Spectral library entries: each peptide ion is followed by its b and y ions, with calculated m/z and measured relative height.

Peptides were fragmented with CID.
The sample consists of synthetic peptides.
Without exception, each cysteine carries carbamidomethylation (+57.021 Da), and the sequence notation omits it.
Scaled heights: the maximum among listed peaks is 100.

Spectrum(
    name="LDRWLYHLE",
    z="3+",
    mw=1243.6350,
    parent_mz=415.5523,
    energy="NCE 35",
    peak_list=[(148.060, 2.6, "y1"), (193.113, 0.1, "b3^2"), (199.605, 1.6, "y3^2"), (229.118, 2.4, "b2"), (261.145, 3.3, "y2"), (281.137, 1.4, "y4^2"), (286.153, 4.6, "b4^2"), (337.679, 2.9, "y5^2"), (342.695, 12.5, "b5^2"), (385.219, 1.2, "b3"), (398.203, 2.7, "y3"), (424.227, 0.1, "b6^2"), (430.719, 0.9, "y6^2"), (492.756, 9.3, "b7^2"), (508.769, 21.3, "y7^2"), (549.298, 6.6, "b8^2"), (561.267, 37.2, "y4"), (566.283, 100.0, "y8^2"), (571.299, 8.0, "b4"), (674.351, 3.7, "y5"), (684.383, 1.2, "b5"), (847.446, 0.5, "b6"), (860.430, 0.3, "y6"), (984.505, 0.2, "b7")]
)

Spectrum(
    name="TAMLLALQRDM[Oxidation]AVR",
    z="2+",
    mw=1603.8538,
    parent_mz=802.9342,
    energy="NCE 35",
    peak_list=[(274.187, 1.2, "y2"), (304.133, 2.6, "b3"), (345.224, 2.9, "y3"), (417.217, 3.5, "b4"), (446.227, 3.2, "y7^2"), (492.260, 29.4, "y4"), (499.794, 0.7, "b9^2"), (502.769, 3.1, "y8^2"), (530.301, 3.0, "b5"), (538.287, 1.9, "y9^2"), (557.308, 2.5, "b10^2"), (601.338, 5.8, "b6"), (607.287, 3.9, "y5"), (630.826, 2.2, "b11^2"), (651.372, 1.6, "y11^2"), (666.344, 1.3, "b12^2"), (714.422, 7.3, "b7"), (716.892, 2.0, "y12^2"), (752.410, 2.7, "y13^2"), (763.388, 8.7, "y6"), (842.480, 1.6, "b8"), (891.447, 0.4, "y7"), (998.582, 6.8, "b9"), (1004.531, 1.1, "y8"), (1075.568, 1.6, "y9"), (1113.609, 100.0, "b10"), (1188.652, 0.6, "y10"), (1260.644, 2.5, "b11"), (1301.736, 0.6, "y11"), (1331.681, 2.3, "b12"), (1430.749, 17.8, "b13"), (1432.776, 1.0, "y12")]
)

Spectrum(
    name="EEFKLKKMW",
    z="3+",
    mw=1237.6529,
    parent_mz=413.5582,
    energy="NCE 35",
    peak_list=[(205.097, 33.3, "y1"), (259.092, 7.0, "b2"), (296.667, 1.1, "y4^2"), (324.174, 3.5, "b5^2"), (336.138, 5.4, "y2"), (353.209, 9.4, "y5^2"), (388.221, 3.4, "b6^2"), (417.257, 6.5, "y6^2"), (452.269, 3.8, "b7^2"), (464.233, 5.0, "y3"), (490.791, 62.7, "y7^2"), (517.789, 100.0, "b8^2"), (534.256, 3.2, "b4"), (555.312, 9.1, "y8^2"), (592.328, 25.0, "y4"), (647.340, 0.3, "b5"), (705.412, 0.9, "y5"), (775.435, 0.2, "b6"), (903.530, 0.3, "b7"), (980.575, 0.1, "y7")]
)

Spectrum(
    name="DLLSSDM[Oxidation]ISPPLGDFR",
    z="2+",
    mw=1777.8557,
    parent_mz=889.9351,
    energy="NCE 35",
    peak_list=[(322.187, 8.6, "y2"), (342.202, 1.0, "b3"), (429.234, 0.9, "b4"), (437.214, 1.8, "y3"), (444.732, 0.2, "y8^2"), (494.236, 7.2, "y4"), (501.274, 0.3, "y9^2"), (516.266, 0.5, "b5"), (574.792, 0.6, "y10^2"), (607.320, 0.7, "y5"), (631.293, 1.2, "b6"), (632.306, 0.4, "y11^2"), (675.822, 0.3, "y12^2"), (704.373, 8.9, "y6"), (719.338, 7.4, "y13^2"), (775.880, 9.9, "y14^2"), (778.329, 4.3, "b7"), (801.425, 100.0, "y7"), (832.422, 3.5, "y15^2"), (888.457, 0.1, "y8"), (891.413, 0.1, "b8"), (978.445, 38.8, "b9"), (1001.541, 5.9, "y9"), (1075.498, 1.5, "b10"), (1148.577, 3.1, "y10"), (1172.550, 0.5, "b11"), (1263.604, 3.4, "y11"), (1285.634, 7.4, "b12"), (1342.656, 1.2, "b13"), (1350.636, 4.1, "y12"), (1437.668, 4.0, "y13"), (1457.683, 2.1, "b14"), (1550.752, 0.3, "y14"), (1604.751, 1.4, "b15")]
)

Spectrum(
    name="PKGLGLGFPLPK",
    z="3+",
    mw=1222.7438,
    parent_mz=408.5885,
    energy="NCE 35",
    peak_list=[(147.113, 7.9, "y1"), (179.128, 0.6, "y3^2"), (226.155, 6.9, "b2"), (227.655, 35.1, "y4^2"), (244.166, 14.7, "y2"), (283.176, 0.9, "b3"), (283.687, 18.6, "b6^2"), (301.189, 12.0, "y5^2"), (312.197, 1.9, "b7^2"), (329.700, 6.8, "y6^2"), (357.250, 8.4, "y3"), (385.732, 34.1, "b8^2"), (386.242, 19.2, "y7^2"), (396.261, 5.9, "b4"), (453.282, 5.2, "b5"), (454.302, 100.0, "y4"), (471.295, 1.3, "y9^2"), (490.800, 12.1, "b10^2"), (539.326, 3.1, "b11^2"), (563.853, 13.4, "y11^2"), (566.366, 16.3, "b6"), (601.371, 23.0, "y5"), (623.388, 6.5, "b7"), (658.392, 39.0, "y6"), (770.456, 9.4, "b8"), (771.476, 4.5, "y7"), (828.498, 0.3, "y8"), (980.593, 0.3, "b10")]
)

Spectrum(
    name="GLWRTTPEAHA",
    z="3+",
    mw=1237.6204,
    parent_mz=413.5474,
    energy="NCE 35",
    peak_list=[(171.113, 7.5, "b2"), (214.100, 0.5, "y4^2"), (227.114, 4.4, "y2"), (257.150, 1.0, "b4^2"), (262.627, 33.7, "y5^2"), (298.151, 2.2, "y3"), (307.674, 1.7, "b5^2"), (313.151, 1.5, "y6^2"), (357.192, 4.4, "b3"), (358.198, 89.8, "b6^2"), (427.194, 0.9, "y4"), (441.725, 3.4, "y8^2"), (471.246, 0.3, "b8^2"), (513.293, 8.4, "b4"), (524.246, 55.0, "y5"), (534.765, 100.0, "y9^2"), (591.307, 0.1, "y10^2"), (614.341, 0.4, "b5"), (625.294, 2.6, "y6"), (715.389, 11.2, "b6"), (726.342, 0.3, "y7"), (812.441, 0.1, "b7")]
)